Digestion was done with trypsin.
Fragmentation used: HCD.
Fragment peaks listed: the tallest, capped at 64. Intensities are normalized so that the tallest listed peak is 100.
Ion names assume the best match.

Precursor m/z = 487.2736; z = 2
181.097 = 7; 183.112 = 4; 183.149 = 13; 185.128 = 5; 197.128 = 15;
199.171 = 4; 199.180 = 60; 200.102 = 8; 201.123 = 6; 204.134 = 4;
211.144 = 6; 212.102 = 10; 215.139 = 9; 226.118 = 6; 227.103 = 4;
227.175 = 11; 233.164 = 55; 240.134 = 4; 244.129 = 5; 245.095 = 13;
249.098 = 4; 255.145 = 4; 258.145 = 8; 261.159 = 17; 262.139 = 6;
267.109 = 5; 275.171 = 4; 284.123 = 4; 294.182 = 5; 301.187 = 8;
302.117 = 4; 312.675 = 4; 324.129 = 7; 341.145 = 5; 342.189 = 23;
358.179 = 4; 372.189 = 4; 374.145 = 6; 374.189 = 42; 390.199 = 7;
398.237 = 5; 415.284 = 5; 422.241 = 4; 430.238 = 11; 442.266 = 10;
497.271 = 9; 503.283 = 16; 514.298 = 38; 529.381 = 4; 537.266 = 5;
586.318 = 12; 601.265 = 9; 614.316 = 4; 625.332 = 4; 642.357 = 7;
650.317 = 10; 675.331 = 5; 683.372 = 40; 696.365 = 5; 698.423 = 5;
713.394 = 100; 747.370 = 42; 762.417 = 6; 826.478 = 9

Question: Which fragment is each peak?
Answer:
m/z 262.139: y2
m/z 390.199: y3
m/z 503.283: y4
m/z 650.317: y5
m/z 747.370: y6
m/z 374.189: y6^2
m/z 227.175: b2
m/z 244.129: y2-18
m/z 372.189: y3-18
m/z 586.318: y5-64
m/z 683.372: y6-64
m/z 342.189: y6-64^2
m/z 199.180: a2
m/z 358.179: int IPM(+15.99)
m/z 601.265: int PM(+15.99)LQD

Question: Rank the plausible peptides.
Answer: LIPM(+15.99)LQDK
Assignment confidence: 99%
Runners-up: none close

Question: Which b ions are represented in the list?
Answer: b2.

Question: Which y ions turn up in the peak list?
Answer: y2, y3, y4, y5 and y6.